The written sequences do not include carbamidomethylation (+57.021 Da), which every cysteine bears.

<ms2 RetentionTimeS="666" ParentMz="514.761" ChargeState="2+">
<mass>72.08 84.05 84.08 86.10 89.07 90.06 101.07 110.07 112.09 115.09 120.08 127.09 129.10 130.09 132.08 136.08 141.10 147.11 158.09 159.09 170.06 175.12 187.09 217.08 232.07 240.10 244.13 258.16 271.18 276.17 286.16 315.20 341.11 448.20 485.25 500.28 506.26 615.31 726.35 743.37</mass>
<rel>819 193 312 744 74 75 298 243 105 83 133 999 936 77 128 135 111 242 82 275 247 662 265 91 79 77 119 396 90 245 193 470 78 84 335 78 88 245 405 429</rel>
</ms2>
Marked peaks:
  147.11 y1+
  315.20 y3+
  500.28 y5+
  615.31 y6+
  743.37 y7+
  286.16 b2+
  129.10 y1-H2O+
  130.09 y1-NH3+
  726.35 y7-NH3+
  258.16 a2+
  72.08 V immonium
  84.05 Q-NH3 immonium
  84.08 K-NH3 immonium
  101.07 Q immonium
  159.09 W immonium
ID: VWQDNAPAK, very strong, 98%
Molecular formula: C46H69N13O14
Share of listed intensity explained: 50%
Bonds covered: 5 of 8
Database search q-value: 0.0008
Organism: Myxococcus xanthus
Neutral mass: 1027.507 Da
Residues whose order the peaks leave open: V1-W2, N5-A6, P7-A8

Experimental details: Sample species: Myxococcus xanthus DK 1622. For digestion, trypsin was used. Instrument | Q Exactive.